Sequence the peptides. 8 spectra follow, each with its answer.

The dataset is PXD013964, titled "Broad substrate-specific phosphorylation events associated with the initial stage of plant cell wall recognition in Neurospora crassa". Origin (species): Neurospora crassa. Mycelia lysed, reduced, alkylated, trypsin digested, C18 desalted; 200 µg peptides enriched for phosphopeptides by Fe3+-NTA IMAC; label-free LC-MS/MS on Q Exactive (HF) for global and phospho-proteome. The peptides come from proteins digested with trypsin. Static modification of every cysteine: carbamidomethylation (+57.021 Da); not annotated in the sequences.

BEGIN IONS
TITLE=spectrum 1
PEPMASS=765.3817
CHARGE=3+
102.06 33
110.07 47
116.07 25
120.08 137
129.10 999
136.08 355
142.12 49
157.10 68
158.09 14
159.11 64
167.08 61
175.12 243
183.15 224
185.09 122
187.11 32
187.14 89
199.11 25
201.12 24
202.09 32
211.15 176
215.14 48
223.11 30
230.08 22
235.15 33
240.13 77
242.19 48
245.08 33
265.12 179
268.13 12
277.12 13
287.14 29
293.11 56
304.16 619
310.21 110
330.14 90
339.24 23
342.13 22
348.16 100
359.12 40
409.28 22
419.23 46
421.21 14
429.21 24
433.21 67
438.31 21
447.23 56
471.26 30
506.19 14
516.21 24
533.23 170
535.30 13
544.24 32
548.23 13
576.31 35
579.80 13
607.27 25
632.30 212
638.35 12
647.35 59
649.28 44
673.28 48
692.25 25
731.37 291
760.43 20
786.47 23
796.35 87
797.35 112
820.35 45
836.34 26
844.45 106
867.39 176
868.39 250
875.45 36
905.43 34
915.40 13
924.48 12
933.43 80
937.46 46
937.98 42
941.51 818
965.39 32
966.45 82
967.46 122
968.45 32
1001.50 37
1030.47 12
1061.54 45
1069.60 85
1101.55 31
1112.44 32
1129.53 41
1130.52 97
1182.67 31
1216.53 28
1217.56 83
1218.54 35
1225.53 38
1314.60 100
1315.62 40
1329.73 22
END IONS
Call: YEKGENDEFLKPIVVGGDER
Posterior probability: 0.99
Runners-up: none in contention
PTMs: none
Molecular formula: C101H156N26O35
Theoretical neutral mass: 2293.1226 Da
Precursor error: +0.3 ppm
Explained intensity: 64%
Protein: 2,3-bisphosphoglycerate-independent phosphoglycerate mutase (emp-6, Q7S5B2)
Position in protein: 229-248
Residues whose order the peaks leave open: Y1-E2, G4-E5, N6-D7, G16-D18
Annotated peaks:
E immonium	102.06
F immonium	120.08
internal VG-28	129.10
Y immonium	136.08
internal VG	157.10
y(1)-17	158.09
y(1)	175.12
internal PI-28	183.15
internal PI	211.15
internal ND	230.08
internal LK	242.19
internal DE	245.08
a(2)	265.12
internal EF	277.12
y(2)-17	287.14
b(2)	293.11
y(2)	304.16
internal PIV	310.21
internal LKP	339.24
internal END	359.12
internal PIVV	409.28
b(3)	421.21
internal KGEN	429.21
internal KPIV	438.31
y(9)^2	471.26
internal NDEF	506.19
y(5)-17	516.21
y(5)	533.23
y(10)^2	535.30
b(5)	607.27
y(6)	632.30
y(7)	731.37
b(7)	836.34
y(8)	844.45
y(9)-17	924.48
y(17)^2	937.46
y(9)	941.51
b(8)	965.39
y(18)^2	1001.50
y(10)	1069.60
b(9)	1112.44
y(11)	1182.67
b(10)	1225.53
y(12)	1329.73

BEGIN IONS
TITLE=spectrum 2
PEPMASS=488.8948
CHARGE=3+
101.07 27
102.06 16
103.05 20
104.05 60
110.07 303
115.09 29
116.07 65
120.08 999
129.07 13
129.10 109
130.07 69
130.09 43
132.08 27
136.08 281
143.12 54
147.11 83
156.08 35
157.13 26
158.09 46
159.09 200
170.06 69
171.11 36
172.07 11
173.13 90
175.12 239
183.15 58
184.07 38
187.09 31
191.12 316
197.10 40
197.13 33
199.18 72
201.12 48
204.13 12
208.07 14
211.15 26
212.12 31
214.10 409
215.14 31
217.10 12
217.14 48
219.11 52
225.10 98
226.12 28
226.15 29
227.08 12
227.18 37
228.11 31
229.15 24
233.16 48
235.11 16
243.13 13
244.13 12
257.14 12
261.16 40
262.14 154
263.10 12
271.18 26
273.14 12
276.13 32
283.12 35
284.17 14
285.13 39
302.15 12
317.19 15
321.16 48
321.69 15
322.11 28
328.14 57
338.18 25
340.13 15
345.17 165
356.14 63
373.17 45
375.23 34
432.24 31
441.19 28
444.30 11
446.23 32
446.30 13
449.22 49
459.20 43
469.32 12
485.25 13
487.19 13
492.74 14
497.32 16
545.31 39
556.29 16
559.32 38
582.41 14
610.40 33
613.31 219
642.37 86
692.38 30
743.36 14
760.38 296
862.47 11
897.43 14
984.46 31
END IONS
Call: AFFDSHFGAFYR
Posterior probability: 0.99
Runners-up: none in contention
PTMs: none
Molecular formula: C72H89N17O17
Theoretical neutral mass: 1463.6622 Da
Precursor error: +0.2 ppm
Explained intensity: 50%
Protein: Niemann-Pick C1 protein (NCU04090, Q7RWL9)
Position in protein: 397-408
Residues whose order the peaks leave open: A1-F2, F3-D4
Annotated peaks:
internal GA-28	101.07
H immonium	110.07
F immonium	120.08
internal GA	129.07
Y immonium	136.08
y(1)-17	158.09
y(1)	175.12
a(2)	191.12
internal SH-28	197.10
b(2)	219.11
internal SH	225.10
internal FD-28	235.11
internal FD	263.10
internal FGA	276.13
y(2)-17	321.16
internal DSH-18	322.11
y(2)	338.18
internal DSH	340.13
y(7)^2	449.22
y(3)	485.25
internal FDSH	487.19
y(8)^2	492.74
y(4)	556.29
y(5)	613.31
y(6)-17	743.36
y(6)	760.38
y(7)	897.43
y(8)	984.46

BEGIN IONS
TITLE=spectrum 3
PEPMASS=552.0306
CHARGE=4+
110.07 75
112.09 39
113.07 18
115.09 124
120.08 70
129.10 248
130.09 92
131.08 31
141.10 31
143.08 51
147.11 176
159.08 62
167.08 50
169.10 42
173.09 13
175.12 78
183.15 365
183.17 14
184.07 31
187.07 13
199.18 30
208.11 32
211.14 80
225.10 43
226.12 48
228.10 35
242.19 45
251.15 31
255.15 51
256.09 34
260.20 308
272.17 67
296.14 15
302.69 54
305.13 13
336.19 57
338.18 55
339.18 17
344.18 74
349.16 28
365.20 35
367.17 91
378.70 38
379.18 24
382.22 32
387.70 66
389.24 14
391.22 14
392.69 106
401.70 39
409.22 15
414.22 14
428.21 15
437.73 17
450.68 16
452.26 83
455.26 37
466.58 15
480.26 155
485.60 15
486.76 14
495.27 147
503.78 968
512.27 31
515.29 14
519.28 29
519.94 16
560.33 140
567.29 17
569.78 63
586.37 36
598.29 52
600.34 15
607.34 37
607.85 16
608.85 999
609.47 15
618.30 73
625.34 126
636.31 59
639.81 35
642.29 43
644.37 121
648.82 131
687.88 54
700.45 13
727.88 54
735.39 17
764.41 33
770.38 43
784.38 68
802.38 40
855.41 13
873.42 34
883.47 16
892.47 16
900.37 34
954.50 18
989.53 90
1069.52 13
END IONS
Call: AASHLSS[+79.9663]PSAPLPQRPQQPR
Posterior probability: 0.90
Runners-up: none in contention
PTMs: phosphorylation on S7
Molecular formula: C91H150N31O31P
Theoretical neutral mass: 2204.0852 Da
Precursor error: +3.7 ppm
Explained intensity: 64%
Protein: Bromodomain protein-3 (bdp-3, V5IPQ4)
Position in protein: 570-589
Residues whose order the peaks leave open: S3-H4, S7-P8, P16-Q18
Annotated peaks:
H immonium	110.07
R-17 immonium	112.09
a(2)	115.09
internal AS-28	131.08
internal AP-28	141.10
b(2)	143.08
internal AS	159.08
internal AP	169.10
y(1)	175.12
internal PL-28	183.15
internal PL	211.14
internal SH	225.10
internal PQ	226.12
internal HL	251.15
y(2)-17	255.15
y(2)	272.17
internal ASH	296.14
y(8)^3	336.19
internal SHL	338.18
a(4)	339.18
b(4)-18	349.16
b(4)	367.17
y(3)-18	382.22
y(6)^2	391.22
internal ASHL	409.22
b(9)-18^2	450.68
a(5)	452.26
y(7)^2	455.26
b(5)	480.26
y(8)-17^2	495.27
y(8)^2	503.78
y(9)^2	560.33
b(6)	567.29
y(10)-17^2	600.34
y(10)^2	608.85
y(5)	625.34
b(7)-98	636.31
y(11)^2	644.37
y(12)^2	687.88
internal PQRPQQ	735.39
y(6)-17	764.41
y(7)-17	892.47
b(9)-18	900.37
y(8)-17	989.53

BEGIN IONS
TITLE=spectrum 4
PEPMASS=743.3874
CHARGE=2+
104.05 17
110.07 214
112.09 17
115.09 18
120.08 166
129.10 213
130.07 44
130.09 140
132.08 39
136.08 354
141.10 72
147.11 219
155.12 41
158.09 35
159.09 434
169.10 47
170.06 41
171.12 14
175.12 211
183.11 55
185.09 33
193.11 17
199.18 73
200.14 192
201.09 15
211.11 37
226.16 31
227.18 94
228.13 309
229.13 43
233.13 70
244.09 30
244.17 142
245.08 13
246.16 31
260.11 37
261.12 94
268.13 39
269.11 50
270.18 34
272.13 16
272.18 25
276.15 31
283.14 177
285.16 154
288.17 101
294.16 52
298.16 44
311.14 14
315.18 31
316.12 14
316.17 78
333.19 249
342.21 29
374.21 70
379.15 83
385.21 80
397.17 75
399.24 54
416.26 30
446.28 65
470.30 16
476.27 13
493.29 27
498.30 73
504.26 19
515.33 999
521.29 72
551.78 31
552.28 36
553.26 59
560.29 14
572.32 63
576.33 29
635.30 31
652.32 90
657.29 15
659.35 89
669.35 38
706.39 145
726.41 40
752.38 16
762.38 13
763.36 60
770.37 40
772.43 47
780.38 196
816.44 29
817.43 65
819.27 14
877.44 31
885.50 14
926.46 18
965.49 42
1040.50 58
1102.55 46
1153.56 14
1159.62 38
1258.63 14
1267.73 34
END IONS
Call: NLGVHMQPYLWK
Posterior probability: 0.99
Runners-up: none in contention
PTMs: none
Molecular formula: C70H104N18O16S
Theoretical neutral mass: 1484.7598 Da
Precursor error: +0.3 ppm
Explained intensity: 53%
Protein: Small ribosomal subunit protein uS11 (rps-0, Q01291)
Position in protein: 31-42
Residues whose order the peaks leave open: N1-L2
Annotated peaks:
M immonium	104.05
H immonium	110.07
y(1)-18	129.10
y(1)-17	130.09
Y immonium	136.08
y(1)	147.11
W immonium	159.09
internal LG	171.12
a(2)	200.14
b(2)-17	211.11
b(2)	228.13
internal PY-28	233.13
internal MQ	260.11
internal PY	261.12
b(3)-17	268.13
internal HM	269.11
internal LGV	270.18
b(3)	285.16
internal GVH	294.16
y(2)-18	315.18
y(2)-17	316.17
y(2)	333.19
internal PYL	374.21
internal HMQ	397.17
y(3)	446.28
a(5)	493.29
b(5)-17	504.26
b(5)	521.29
y(8)^2	551.78
y(8)^2 13C	552.28
internal PYLW	560.29
b(6)-17	635.30
b(6)	652.32
y(5)	706.39
b(7)-18	762.38
b(7)-17	763.36
b(7)	780.38
y(6)-17	817.43
b(8)	877.44
y(7)	965.49
b(9)	1040.50
y(8)	1102.55
y(10)	1258.63

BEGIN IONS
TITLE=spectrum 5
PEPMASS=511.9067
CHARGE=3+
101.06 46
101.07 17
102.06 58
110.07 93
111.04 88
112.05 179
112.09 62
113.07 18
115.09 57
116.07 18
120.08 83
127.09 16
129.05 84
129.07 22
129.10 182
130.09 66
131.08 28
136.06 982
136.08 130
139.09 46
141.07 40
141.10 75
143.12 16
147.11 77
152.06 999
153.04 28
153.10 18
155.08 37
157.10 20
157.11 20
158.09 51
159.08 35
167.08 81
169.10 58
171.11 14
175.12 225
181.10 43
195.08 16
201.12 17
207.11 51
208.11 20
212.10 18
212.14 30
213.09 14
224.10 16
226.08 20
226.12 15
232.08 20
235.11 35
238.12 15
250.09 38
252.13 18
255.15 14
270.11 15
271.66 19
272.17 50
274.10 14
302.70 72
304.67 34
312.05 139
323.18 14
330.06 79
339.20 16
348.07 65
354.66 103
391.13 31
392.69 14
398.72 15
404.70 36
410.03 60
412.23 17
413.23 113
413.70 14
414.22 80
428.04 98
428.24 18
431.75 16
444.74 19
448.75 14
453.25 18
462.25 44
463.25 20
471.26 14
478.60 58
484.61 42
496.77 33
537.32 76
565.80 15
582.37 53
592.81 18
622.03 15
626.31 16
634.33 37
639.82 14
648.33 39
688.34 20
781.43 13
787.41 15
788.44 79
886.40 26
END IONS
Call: APT[+79.9663]GENELRQPNK
Posterior probability: 0.90
Runners-up: none in contention
PTMs: phosphorylation on T3
Molecular formula: C60H101N20O25P
Theoretical neutral mass: 1532.6984 Da
Precursor error: -0.1 ppm
Explained intensity: 11%
Protein: Rho GTPase activator (NCU00196, U9W393)
Position in protein: 559-571
Residues whose order the peaks leave open: A1-P2, G4-P11
Annotated peaks:
Q immonium	101.07
E immonium	102.06
R-17 immonium	112.09
y(1)-18	129.10
y(1)-17	130.09
y(2)^2	131.08
a(2)	141.10
y(1)	147.11
b(2)	169.10
b(3)-98	252.13
y(10)^2	592.81
y(11)-98^2	634.33

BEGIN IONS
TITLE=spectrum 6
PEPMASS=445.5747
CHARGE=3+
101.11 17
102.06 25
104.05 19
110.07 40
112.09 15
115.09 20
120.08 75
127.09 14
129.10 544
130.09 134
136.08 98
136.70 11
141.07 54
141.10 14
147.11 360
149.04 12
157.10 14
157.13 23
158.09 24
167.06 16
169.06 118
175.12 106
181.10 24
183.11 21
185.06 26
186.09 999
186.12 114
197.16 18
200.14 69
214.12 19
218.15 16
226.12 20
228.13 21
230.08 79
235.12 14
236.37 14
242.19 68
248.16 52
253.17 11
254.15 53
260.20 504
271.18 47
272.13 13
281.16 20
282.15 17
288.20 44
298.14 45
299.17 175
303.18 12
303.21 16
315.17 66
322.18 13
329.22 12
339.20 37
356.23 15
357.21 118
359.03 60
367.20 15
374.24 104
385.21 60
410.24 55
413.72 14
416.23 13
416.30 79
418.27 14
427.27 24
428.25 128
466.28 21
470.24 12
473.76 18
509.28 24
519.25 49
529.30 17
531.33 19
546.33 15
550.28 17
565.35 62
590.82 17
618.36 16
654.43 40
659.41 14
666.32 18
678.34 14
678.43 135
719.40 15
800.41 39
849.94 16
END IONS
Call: KNLMETSDIRK
Posterior probability: 0.90
Runners-up: none in contention
PTMs: none
Molecular formula: C55H99N17O19S
Theoretical neutral mass: 1333.7024 Da
Precursor error: -0.1 ppm
Explained intensity: 25%
Protein: Fatty acid synthase subunit alpha (cel-1, V5IMT9)
Position in protein: 914-924
Residues whose order the peaks leave open: K1-L3, M4-E5
Annotated peaks:
a(1)	101.11
E immonium	102.06
M immonium	104.05
R-17 immonium	112.09
y(1)-18	129.10
y(1)-17	130.09
y(1)	147.11
y(3)-17^2	200.14
b(2)-17	226.12
y(2)	303.21
b(3)-17	339.20
b(3)	356.23
y(3)	416.30
b(4)-17	470.24
y(4)	531.33
y(5)	618.36
y(6)	719.40

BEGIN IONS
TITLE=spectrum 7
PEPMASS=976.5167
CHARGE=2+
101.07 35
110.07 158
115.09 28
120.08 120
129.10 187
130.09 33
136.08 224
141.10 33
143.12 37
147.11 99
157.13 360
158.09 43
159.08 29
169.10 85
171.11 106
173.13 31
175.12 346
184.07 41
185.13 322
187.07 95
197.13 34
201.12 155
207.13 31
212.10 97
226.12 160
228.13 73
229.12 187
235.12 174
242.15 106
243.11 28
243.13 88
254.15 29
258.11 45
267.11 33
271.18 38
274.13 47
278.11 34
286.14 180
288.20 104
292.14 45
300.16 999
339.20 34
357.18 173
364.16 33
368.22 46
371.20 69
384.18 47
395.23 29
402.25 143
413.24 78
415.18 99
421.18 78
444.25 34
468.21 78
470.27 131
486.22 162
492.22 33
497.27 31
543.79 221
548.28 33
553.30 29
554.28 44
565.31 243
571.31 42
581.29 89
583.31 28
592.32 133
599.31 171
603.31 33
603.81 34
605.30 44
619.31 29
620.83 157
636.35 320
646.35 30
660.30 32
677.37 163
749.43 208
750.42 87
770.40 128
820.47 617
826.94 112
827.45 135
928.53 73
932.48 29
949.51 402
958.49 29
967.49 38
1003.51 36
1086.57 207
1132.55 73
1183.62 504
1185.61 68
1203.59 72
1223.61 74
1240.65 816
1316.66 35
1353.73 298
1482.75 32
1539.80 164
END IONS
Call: ALDLGELGPHEALAYNLR
Posterior probability: 0.99
Runners-up: none in contention
PTMs: none
Molecular formula: C87H138N24O27
Theoretical neutral mass: 1951.0163 Da
Precursor error: +1.3 ppm
Explained intensity: 81%
Protein: Mitochondrial import receptor subunit tom70 (tom70, P23231)
Position in protein: 329-346
Residues whose order the peaks leave open: A1-L2
Annotated peaks:
H immonium	110.07
Y immonium	136.08
internal LG-28	143.12
a(2)	157.13
y(1)-17	158.09
internal GE-28	159.08
internal LG	171.11
y(1)	175.12
b(2)	185.13
internal GE	187.07
internal LD-28	201.12
internal PH-28	207.13
internal NL	228.13
internal LD	229.12
internal PH	235.12
internal EL	243.13
internal HE	267.11
y(2)-17	271.18
internal YN	278.11
internal DLG	286.14
y(2)	288.20
internal GPH	292.14
b(3)	300.16
internal GELG	357.18
internal PHE	364.16
b(4)-18	395.23
y(3)	402.25
b(4)	413.24
internal DLGE	415.18
internal GPHE	421.18
b(5)	470.27
y(9)^2	543.79
y(4)-17	548.28
y(4)	565.31
a(6)	571.31
b(6)-18	581.29
y(10)-18^2	583.31
y(10)^2	592.32
b(6)	599.31
y(5)-17	619.31
y(11)^2	620.83
y(5)	636.35
y(12)^2	677.37
y(6)	749.43
y(14)^2	770.40
y(7)	820.47
y(15)^2	826.94
y(15)^2 13C	827.45
y(8)-17	932.48
y(8)	949.51
b(10)	1003.51
y(9)	1086.57
b(11)	1132.55
y(10)	1183.62
b(12)	1203.59
y(11)-17	1223.61
y(11)	1240.65
y(12)	1353.73
y(14)	1539.80

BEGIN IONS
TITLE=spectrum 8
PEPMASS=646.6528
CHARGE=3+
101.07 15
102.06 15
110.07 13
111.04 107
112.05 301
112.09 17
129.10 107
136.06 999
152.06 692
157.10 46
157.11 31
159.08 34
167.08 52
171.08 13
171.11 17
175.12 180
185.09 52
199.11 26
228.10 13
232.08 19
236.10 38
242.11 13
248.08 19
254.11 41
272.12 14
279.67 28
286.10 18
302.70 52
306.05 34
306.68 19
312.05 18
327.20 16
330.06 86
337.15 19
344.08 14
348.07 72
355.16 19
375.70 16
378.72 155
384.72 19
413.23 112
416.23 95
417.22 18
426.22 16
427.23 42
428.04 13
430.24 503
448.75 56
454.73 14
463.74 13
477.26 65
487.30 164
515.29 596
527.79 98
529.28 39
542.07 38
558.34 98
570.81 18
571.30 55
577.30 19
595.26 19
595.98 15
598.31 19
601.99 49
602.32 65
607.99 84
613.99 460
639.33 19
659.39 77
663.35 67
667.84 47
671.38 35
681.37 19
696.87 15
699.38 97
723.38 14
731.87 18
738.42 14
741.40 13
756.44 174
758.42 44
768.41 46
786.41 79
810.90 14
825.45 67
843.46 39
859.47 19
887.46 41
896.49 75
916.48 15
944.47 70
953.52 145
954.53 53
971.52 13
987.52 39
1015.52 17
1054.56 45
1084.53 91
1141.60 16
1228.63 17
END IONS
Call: RTSAVPSSTGAS[+79.9663]PTKPSAR
Posterior probability: 0.99
Runners-up: none in contention
PTMs: phosphorylation on S12
Molecular formula: C76H133N26O31P
Theoretical neutral mass: 1936.9368 Da
Precursor error: -0.1 ppm
Explained intensity: 55%
Protein: ELK domain-containing protein (NCU04826, Q7S6K9)
Position in protein: 190-208
Residues whose order the peaks leave open: R1-A4, P16-A18
Annotated peaks:
R-17 immonium	112.09
internal PS-28	157.10
y(1)-18	157.11
internal SA	159.08
internal PS-18	167.08
internal AV	171.11
y(1)	175.12
internal PS	185.09
internal PT	199.11
internal PSS-18	254.11
internal PSS	272.12
y(5)^2	279.67
b(6)^2	306.68
internal PTK	327.20
y(7)^2	378.72
y(8)-98^2	413.23
b(4)	416.23
y(4)	430.24
y(9)-98^2	448.75
b(10)-18^2	463.74
y(10)-98^2	477.26
a(5)	487.30
b(5)	515.29
y(11)-98^2	527.79
y(5)	558.34
y(12)-98^2	571.30
prec-98^3	613.99
y(6)	659.39
y(14)-98^2	663.35
a(7)	671.38
b(7)-18	681.37
b(7)	699.38
y(7)-18	738.42
y(7)	756.44
a(8)	758.42
b(8)	786.41
y(8)-98	825.45
a(9)	859.47
b(9)	887.46
y(9)-98	896.49
b(10)	944.47
y(10)-98	953.52
a(11)	987.52
b(11)	1015.52
y(11)-98	1054.56
b(12)-98	1084.53
y(12)-98	1141.60
y(13)-98	1228.63